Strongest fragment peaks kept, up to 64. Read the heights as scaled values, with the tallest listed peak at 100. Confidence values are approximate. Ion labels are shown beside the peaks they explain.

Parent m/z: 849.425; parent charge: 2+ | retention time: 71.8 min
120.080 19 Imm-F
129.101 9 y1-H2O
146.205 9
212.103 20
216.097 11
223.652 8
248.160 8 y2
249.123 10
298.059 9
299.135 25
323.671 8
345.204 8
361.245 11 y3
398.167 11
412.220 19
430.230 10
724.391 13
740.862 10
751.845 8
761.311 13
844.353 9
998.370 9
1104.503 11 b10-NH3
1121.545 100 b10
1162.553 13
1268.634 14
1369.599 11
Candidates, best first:
  KGFAELQTDMTDLTK (prob. 60%)

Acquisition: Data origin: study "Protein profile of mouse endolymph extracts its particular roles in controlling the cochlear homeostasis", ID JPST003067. Species sampled: Mus musculus. The study profiles the proteins of mouse cochlear endolymph and perilymph to infer their roles in cochlear homeostasis. Fluid from C57BL/6J mice was analysed by LC-MS/MS. Sample conditions: strain: C57BL/6J. Protein digestion was performed with trypsin. Instrument used: Q Exactive.